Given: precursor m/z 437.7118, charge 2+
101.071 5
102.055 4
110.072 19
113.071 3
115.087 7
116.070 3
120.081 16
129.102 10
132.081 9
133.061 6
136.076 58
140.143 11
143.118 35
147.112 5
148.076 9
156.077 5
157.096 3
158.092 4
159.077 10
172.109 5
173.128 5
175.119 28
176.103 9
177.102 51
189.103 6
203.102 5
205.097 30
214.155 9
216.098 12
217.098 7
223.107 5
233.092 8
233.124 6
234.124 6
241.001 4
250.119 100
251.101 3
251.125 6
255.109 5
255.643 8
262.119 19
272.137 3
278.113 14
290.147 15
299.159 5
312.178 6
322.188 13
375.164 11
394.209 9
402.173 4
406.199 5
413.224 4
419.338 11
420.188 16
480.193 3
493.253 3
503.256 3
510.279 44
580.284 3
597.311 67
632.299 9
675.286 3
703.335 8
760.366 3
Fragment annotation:
175.119: y1
312.178: y2
413.224: y3
510.279: y4
255.643: y4^2
597.311: y5
299.159: y5^2
760.366: y6
278.113: b2
158.092: y1-17
493.253: y4-17
580.284: y5-17
250.119: a2
223.107: int(YS-28)
233.092: int(YS-18)
251.101: int(YS)
110.072: immonium H
136.076: immonium Y
Best hit: (+57.02)-GYSPTHR
Confidence: 80%

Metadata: The analysed material came from Homo sapiens. Sample conditions: material: skin stratum corneum (tape strip); clinical group: actinic keratosis lesion. The digest was prepared with trypsin. Acquired on Q Exactive with HCD.